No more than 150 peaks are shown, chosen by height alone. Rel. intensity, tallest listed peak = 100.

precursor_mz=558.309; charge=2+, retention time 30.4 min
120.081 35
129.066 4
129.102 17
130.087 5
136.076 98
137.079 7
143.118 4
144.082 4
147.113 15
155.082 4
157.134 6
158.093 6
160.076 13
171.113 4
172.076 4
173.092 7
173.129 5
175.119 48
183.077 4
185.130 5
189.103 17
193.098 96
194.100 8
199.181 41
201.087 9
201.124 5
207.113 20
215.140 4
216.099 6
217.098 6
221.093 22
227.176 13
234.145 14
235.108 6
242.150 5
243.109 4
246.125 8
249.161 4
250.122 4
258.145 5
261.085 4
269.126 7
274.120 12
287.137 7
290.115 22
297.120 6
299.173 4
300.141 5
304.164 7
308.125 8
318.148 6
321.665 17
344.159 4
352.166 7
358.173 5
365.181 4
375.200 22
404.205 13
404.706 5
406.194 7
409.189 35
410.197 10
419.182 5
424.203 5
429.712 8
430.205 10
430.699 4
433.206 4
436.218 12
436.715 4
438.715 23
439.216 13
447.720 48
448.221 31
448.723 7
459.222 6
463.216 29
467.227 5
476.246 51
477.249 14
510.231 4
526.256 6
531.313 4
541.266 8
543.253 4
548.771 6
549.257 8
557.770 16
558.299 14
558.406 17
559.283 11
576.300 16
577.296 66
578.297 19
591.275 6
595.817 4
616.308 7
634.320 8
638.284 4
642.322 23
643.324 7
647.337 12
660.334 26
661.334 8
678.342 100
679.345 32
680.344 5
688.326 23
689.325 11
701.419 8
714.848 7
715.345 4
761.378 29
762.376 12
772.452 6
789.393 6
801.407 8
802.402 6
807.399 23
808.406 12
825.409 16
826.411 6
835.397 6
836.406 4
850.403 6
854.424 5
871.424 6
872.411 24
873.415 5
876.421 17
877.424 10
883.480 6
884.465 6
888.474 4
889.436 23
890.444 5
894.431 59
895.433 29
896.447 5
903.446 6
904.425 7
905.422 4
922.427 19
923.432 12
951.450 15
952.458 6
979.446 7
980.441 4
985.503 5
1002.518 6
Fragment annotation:
129.102	y1-H2O
130.087	y1-NH3
147.113	y1
199.181	a2
227.176	b2
234.145	y2
406.194	y4
436.218	y9-H2O++
463.216	y5
576.300	y6
647.337	y7
761.378	y8
762.376	y8 13C
871.424	y9-H2O
872.411	y9-NH3
873.415	y9-NH3 13C
889.436	y9
890.444	y9 13C
985.503	y10-NH3
1002.518	y10
Sequence: LLQNALGGN(+0.98)SK
Estimated probability: 0.95
Calculated monoisotopic mass: 1114.5982 Da
Share of listed intensity explained: 15%
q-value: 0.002
Observed mass: 1114.603 Da
Order not fixed by the main ion series: G8-N9

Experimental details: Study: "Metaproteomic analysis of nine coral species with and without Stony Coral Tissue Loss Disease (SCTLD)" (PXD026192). Sample details: organism: Pseudodiploria clivosa; material: coral nubbin (tissue with skeleton). Cleaved with trypsin. Which instrument? Orbitrap Fusion Lumos.